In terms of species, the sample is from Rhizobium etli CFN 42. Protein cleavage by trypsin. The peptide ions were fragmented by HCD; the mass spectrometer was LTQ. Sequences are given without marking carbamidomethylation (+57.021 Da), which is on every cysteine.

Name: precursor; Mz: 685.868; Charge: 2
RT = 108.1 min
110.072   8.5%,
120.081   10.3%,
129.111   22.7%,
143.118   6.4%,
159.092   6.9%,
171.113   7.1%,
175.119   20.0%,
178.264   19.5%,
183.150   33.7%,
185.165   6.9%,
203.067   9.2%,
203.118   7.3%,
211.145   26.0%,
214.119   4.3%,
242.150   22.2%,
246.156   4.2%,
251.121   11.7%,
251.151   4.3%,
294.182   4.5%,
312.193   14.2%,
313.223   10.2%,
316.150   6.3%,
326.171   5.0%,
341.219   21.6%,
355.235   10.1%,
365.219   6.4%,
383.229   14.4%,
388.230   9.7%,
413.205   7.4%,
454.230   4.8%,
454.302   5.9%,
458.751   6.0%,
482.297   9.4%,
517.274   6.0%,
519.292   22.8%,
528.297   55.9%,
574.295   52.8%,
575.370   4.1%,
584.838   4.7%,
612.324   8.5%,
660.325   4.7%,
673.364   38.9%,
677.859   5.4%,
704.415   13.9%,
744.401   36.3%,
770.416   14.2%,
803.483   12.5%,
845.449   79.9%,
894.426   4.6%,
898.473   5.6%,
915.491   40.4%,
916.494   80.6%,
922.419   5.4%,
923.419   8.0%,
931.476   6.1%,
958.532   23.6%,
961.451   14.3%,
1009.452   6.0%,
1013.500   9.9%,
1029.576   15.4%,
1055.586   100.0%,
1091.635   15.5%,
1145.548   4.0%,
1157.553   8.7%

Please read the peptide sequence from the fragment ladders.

The neutral mass of the precursor (m/z 685.868, 2+) is 1369.721 Da.

Reading the y ions from the C-terminus, with water plus a proton (19.018) as the start:
y1 175.119: +156.101 = R
y2 246.156: +71.037 = A
y4 388.230: +142.074 = a mass that would fit A + A
y5 517.274: +129.044 = E
y6 574.295: +57.021 = G
y7 673.364: +99.069 = V
y8 744.401: +71.037 = A
y9 845.449: +101.048 = T
y10 958.532: +113.083 = L/I
y11 1055.586: +97.054 = P
Intact peptide (MH+) less the final y ion: 315.14 = a gap, left open

With a proton (1.007) as the starting point, the b ladder from the N-terminus reads:
b2 203.067: +202.060 = tentatively A + M, or D + S, order unknown
b3 316.150: +113.083 = L/I
b4 413.205: +97.055 = P

Sequence with mass gaps: <202.060>LPLTAVGE<142.074>AR. Mass does not tell L from I, so L stands for either.

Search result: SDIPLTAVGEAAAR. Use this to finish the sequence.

202.060 = SD (calculated 202.059)
142.074 = AA (calculated 142.074)
Whole peptide: calculated 1369.720 Da, measured 1369.721.

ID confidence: 99%
Fragment matches: int AV-CO 143.118, int AV 171.113, y1 175.119, int IP-CO 183.150, b2 203.067, int IP 211.145, int AAA 214.119, y2 246.156, int PLT-H2O 294.182, int PLT 312.193, b3 316.150, int DIP 326.171, int PLTA 383.229, y4 388.230, b4 413.205, int PLTAV 482.297, y5 517.274, y11-H2O++ 519.292, y11++ 528.297, y6 574.295, y12++ 584.838, y7 673.364, y8 744.401, y9 845.449, y10 958.532, y11 1055.586